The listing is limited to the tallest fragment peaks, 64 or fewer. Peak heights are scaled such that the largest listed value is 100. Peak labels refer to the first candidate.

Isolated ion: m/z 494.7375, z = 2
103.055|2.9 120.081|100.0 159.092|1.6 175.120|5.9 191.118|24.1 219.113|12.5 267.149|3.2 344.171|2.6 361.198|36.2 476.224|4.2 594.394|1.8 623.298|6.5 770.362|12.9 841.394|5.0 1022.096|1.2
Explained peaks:
120.08: imm(F)
159.09: imm(W)
175.12: y1
191.12: a2
219.11: b2
344.17: y2-NH3
361.20: y2
476.22: y3
623.30: y4
770.36: y5
841.39: y6
Sequences that fit:
  FAFFDWR	0.99
Elemental formula: C51H61N11O10
Precursor error: +0.2 ppm
Share of listed intensity explained: 96%
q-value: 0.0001
From protein: 3-isopropylmalate dehydratase small subunit (leuD, P94568)
Protein's organism: Bacillus subtilis
Order not fixed by the main ion series: none

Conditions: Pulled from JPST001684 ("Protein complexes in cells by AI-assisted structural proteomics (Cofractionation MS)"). Organism of origin: Bacillus subtilis subsp. subtilis str. 168. Experimental condition: strain: 168. Protease: trypsin. Instrument for these spectra: Q Exactive.